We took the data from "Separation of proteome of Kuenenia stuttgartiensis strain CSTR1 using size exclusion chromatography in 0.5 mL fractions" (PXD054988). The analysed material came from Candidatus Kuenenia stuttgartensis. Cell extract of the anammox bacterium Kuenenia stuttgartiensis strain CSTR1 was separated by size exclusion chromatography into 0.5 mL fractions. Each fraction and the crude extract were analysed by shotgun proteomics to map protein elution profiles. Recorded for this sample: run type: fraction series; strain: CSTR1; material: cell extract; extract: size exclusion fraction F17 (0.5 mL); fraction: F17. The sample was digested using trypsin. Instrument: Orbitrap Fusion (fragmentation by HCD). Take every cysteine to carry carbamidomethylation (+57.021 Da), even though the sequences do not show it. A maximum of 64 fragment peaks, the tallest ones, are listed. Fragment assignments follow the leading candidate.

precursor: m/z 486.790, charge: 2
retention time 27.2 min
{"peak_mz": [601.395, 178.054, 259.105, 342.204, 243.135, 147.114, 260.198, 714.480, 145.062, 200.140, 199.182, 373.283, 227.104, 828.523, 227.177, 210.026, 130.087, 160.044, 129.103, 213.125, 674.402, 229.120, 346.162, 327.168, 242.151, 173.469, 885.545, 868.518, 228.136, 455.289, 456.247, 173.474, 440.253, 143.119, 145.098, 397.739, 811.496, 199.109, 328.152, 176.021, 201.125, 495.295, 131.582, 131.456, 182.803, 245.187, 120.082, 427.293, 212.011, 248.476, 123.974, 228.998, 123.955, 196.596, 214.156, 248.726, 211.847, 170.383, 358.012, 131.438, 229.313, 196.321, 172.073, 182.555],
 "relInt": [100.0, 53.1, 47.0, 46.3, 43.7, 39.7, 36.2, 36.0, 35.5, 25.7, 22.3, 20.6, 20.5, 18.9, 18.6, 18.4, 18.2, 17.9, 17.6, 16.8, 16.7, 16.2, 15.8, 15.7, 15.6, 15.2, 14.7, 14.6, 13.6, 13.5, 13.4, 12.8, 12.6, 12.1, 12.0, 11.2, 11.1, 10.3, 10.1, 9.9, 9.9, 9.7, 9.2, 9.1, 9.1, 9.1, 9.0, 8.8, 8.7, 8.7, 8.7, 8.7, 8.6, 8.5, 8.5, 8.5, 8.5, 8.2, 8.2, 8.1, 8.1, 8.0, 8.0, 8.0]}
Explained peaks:
m/z 147.114: y1 +K
m/z 260.198: y2 +I
m/z 373.283: y3 +I
m/z 601.395: y5 +LD
m/z 714.480: y6 +I
m/z 828.523: y7 +N
m/z 885.545: y8 +G
m/z 145.062: b2 +SG
m/z 259.105: b3 +N
m/z 129.103: y1-H2O
m/z 130.087: y1-NH3
m/z 811.496: y7-NH3
m/z 868.518: y8-NH3
m/z 342.204: internal ILD
m/z 455.289: internal ILDI
m/z 456.247: internal NILD
Candidate: SGNILDIIK 0.99
Share of listed intensity explained: 43%
Bond coverage: 7 of 8
Precursor neutral mass: 971.565 Da
Order taken from the database: L5-D6